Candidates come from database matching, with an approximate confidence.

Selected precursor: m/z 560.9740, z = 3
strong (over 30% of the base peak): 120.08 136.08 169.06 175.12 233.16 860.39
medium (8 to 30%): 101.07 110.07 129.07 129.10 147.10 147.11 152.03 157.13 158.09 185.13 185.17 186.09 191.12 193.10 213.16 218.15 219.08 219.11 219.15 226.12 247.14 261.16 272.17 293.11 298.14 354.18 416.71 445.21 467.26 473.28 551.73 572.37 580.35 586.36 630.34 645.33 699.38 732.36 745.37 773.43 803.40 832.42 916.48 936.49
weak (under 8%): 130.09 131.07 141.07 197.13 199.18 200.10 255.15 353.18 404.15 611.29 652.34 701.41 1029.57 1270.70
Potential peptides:
  GQPQQLLLASGDQAVR (0.99)
Formula: C71H121N23O24
Calculated mass: 1679.8955 Da
Explained intensity: 26%
Backbone bonds with an ion: 9 of 15
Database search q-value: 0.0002
Taxon: Chlamydomonas reinhardtii
Measured neutral mass: 1679.900 Da
Stretches of unproven order: G1-Q2, P3-Q4, Q5-L6, G11-D12, Q13-V15
Ions assigned:
immonium Q 101.07
a2 158.09
b2-NH3 169.06
y1 175.12
b2 186.09
a3 255.15
internal QPQ 354.18
internal PQQL 467.26
y4 473.28
internal PQQLL 580.35
y6 645.33
b6 652.34
y7 732.36
y8 803.40
y9 916.48
y10 1029.57
y12 1270.70

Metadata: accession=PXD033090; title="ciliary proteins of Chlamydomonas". Sample species: Chlamydomonas reinhardtii. Sample details: strain: 21gr (CC-1690, mt+); genotype: wild type; material: cilia. Digestion of the proteins employed trypsin. MS/MS on Q Exactive HF, fragmentation by HCD.